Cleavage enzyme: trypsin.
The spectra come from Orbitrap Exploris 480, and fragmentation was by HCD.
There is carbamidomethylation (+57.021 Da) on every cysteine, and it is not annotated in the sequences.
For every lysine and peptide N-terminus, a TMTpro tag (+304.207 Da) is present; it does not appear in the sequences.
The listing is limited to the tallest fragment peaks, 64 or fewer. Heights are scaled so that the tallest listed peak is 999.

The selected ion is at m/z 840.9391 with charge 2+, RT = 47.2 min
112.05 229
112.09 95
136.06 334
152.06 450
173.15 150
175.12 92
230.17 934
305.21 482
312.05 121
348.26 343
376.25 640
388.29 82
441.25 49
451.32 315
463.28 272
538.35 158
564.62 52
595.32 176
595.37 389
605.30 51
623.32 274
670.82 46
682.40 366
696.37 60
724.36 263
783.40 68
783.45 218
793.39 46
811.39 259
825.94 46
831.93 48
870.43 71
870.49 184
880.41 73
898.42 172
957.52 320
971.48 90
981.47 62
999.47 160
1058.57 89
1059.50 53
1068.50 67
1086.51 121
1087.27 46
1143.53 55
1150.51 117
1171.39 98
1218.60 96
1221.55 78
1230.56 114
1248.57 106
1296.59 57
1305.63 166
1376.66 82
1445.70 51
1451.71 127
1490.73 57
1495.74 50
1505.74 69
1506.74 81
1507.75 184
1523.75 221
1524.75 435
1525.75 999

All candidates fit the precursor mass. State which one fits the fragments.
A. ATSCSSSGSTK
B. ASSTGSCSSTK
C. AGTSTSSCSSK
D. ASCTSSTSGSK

D, namely ASCTSSTSGSK. Number of matched b and y ions: 10 for A, 6 for B, 6 for C and 20 for D.

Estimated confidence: almost certain
Peak labels: 305.21 tag ion | 348.26 a1 | 376.25 b1 | 451.32 y1 | 463.28 b2 | 538.35 y2 | 595.32 a3 | 595.37 y3 | 605.30 b3-H2O | 623.32 b3 | 682.40 y4 | 696.37 a4 | 724.36 b4 | 783.40 a5 | 783.45 y5 | 793.39 b5-H2O | 811.39 b5 | 831.93 prec-H2O^2+ | 870.49 y6 | 880.41 b6-H2O | 898.42 b6 | 957.52 y7 | 971.48 a7 | 981.47 b7-H2O | 999.47 b7 | 1058.57 y8 | 1068.50 b8-H2O | 1086.51 b8 | 1143.53 b9 | 1218.60 y9 | 1230.56 b10 | 1305.63 y10